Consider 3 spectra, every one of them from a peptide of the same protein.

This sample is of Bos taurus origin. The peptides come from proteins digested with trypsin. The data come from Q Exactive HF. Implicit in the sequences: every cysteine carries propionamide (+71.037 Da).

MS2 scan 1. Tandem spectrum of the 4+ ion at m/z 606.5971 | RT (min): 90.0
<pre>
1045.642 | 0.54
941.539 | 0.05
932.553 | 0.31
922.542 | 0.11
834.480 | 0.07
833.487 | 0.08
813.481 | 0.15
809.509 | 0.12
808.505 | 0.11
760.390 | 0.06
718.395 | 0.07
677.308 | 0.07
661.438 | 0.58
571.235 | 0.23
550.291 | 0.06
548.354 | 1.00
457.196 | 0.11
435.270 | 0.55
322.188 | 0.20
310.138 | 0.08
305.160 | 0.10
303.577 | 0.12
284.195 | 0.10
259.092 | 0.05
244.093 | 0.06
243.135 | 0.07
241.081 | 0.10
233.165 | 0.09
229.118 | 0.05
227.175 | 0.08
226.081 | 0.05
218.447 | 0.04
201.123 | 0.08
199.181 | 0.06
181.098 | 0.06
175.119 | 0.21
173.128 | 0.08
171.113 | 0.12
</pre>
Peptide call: IGIVELAHVLPTEENFLLLFR
ID confidence: very strong, 99%
Peak annotations: 171.113 (b2); 175.119 (y1); 199.181 (int(LL-CO)); 201.123 (int(VE-CO)); 226.081 (int(EN-H2O)); 227.175 (int(LL)); 229.118 (int(VE)); 241.081 (int(EE-H2O)); 243.135 (int(EL)); 244.093 (int(EN)); 259.092 (int(EE)); 284.195 (b3); 305.160 (y2-NH3); 322.188 (y2); 435.270 (y3); 548.354 (y4); 571.235 (int(PTEEN)); 661.438 (y5); 808.505 (y6); 833.487 (b8); 922.542 (y7); 932.553 (b9); 1045.642 (b10)

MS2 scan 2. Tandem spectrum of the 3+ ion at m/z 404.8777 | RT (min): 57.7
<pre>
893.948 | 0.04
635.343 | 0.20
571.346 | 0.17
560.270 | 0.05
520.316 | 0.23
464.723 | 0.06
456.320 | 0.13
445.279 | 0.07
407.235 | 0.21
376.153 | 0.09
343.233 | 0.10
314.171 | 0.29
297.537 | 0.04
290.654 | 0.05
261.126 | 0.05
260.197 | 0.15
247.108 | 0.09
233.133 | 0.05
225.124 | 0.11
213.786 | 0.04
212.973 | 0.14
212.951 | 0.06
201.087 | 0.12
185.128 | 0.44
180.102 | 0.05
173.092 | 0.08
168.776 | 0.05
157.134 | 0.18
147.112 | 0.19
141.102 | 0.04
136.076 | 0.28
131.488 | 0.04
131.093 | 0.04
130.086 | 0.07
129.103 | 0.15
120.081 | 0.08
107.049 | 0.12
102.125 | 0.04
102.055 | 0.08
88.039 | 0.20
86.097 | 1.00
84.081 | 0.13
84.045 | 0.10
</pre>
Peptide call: LAEYTDLM[Oxidation]LK
ID confidence: very strong, 99%
Peak annotations: 84.045 (imm(E-H2O)); 84.081 (imm(K-NH3)); 86.097 (imm(L/I)); 88.039 (imm(D)); 102.055 (imm(E)); 129.103 (y1-H2O); 130.086 (y1-NH3); 136.076 (imm(Y)); 147.112 (y1); 157.134 (a2); 173.092 (int(AE-CO)); 185.128 (b2); 201.087 (int(AE)); 233.133 (int(LM[Oxidation]-CO)); 260.197 (y2); 261.126 (int(LM[Oxidation])); 314.171 (b3); 343.233 (y3-CH4SO); 376.153 (int(DLM[Oxidation])); 407.235 (y3); 456.320 (y4-CH4SO); 520.316 (y4); 560.270 (b5-H2O); 571.346 (y5-CH4SO); 635.343 (y5)

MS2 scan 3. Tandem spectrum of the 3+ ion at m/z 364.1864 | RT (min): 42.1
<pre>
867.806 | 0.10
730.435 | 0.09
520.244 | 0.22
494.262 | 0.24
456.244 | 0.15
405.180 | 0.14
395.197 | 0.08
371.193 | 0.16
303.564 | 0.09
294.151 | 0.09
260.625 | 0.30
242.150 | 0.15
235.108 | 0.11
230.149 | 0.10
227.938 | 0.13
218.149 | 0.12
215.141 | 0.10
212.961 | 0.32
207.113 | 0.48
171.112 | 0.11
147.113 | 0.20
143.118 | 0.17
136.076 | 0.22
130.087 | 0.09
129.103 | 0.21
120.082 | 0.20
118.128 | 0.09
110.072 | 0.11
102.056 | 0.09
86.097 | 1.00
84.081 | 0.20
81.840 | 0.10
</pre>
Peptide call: AGLELSPEM[Oxidation]K
ID confidence: very strong, 99%
Peak annotations: 84.081 (imm(K-NH3)); 86.097 (imm(L/I)); 102.056 (imm(E)); 129.103 (y1-H2O); 130.087 (y1-NH3); 147.113 (y1); 230.149 (y2-CH4SO); 242.150 (b3); 260.625 (y4++); 294.151 (y2); 371.193 (b4); 405.180 (y3-H2O); 456.244 (y4-CH4SO); 520.244 (y4)

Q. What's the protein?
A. Calbindin (CALB1, P04467).

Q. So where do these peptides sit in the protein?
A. AGLELSPEMK (50-59), IGIVELAHVLPTEENFLLLFR (73-93), LAEYTDLMLK (143-152).

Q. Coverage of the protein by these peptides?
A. They cover 41 of 261 residues (16%).